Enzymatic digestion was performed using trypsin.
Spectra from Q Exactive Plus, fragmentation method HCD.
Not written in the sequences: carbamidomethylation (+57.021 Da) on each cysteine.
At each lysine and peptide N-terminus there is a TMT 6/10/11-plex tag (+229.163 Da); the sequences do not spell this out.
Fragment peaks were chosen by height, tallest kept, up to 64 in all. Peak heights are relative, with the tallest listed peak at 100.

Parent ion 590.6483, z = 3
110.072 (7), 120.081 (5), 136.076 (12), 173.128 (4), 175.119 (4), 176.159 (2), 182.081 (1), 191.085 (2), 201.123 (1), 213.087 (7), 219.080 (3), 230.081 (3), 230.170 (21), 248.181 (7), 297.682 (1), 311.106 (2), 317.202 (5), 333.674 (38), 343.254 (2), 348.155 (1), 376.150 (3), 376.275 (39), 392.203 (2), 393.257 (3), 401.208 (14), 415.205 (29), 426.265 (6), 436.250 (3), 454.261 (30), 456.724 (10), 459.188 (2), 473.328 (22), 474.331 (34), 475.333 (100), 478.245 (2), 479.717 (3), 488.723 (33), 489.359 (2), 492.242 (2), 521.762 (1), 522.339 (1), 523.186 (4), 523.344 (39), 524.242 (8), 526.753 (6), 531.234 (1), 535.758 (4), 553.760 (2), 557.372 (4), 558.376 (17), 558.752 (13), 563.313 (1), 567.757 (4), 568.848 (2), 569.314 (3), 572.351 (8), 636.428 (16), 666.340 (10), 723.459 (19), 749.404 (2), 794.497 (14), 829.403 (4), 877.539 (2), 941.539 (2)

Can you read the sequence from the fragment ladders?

The neutral mass of the precursor (m/z 590.6483, 3+) is 1768.923 Da.

y ladder, read from the C-terminal end, beginning with water plus a proton (19.018):
y1 376.275: +357.257 = K(+229.16)
y2 523.344: +147.069 = F
y3 636.428: +113.084 = L/I
y4 723.459: +87.031 = S
y5 794.497: +71.038 = A
y6 941.539: +147.042 = M(+15.99)
Subtract the last y ion from the whole peptide (MH+): 828.39 = unidentified residues

b ions, from the N-terminus, starting at a proton (1.007):
b1 317.202: +316.195 = S with the terminal +229.16
b2 454.261: +137.059 = H
b4 666.340: +212.079 = a gap that fits D + P (order open)
b5 829.403: +163.063 = Y

Sequence with mass gaps: SH(212.079 Da)YM(+15.99)ASLFK. Any L could be I.

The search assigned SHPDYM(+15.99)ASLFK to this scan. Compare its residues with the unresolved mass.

212.079 = PD (calculated 212.080)
Peptide mass: 1768.922 Da (calculated).

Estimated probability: 0.99
Annotation: immonium H at 110.07, immonium F at 120.08, immonium Y at 136.08, internal-SL-CO at 173.13, internal-M(+15.99)A-CO at 191.09, internal-SL at 201.12, internal-PD at 213.09, internal-M(+15.99)A at 219.08, tag ion at 230.17, internal-YM(+15.99) at 311.11, b1 at 317.20, b4²⁺ at 333.67, internal-PDY at 376.15, y1 at 376.28, b5²⁺ at 415.21, a2 at 426.27, b2-H2O at 436.25, b2 at 454.26, b6-H2O²⁺ at 479.72, b6²⁺ at 488.72, internal-PDYM(+15.99) at 523.19, y2 at 523.34, b7²⁺ at 524.24, b8-H2O²⁺ at 558.75, b8²⁺ at 567.76, prec-CH4SO³⁺ at 569.31, y3 at 636.43, b4 at 666.34, y4 at 723.46, y5 at 794.50, b5 at 829.40, y6-CH4SO at 877.54, y6 at 941.54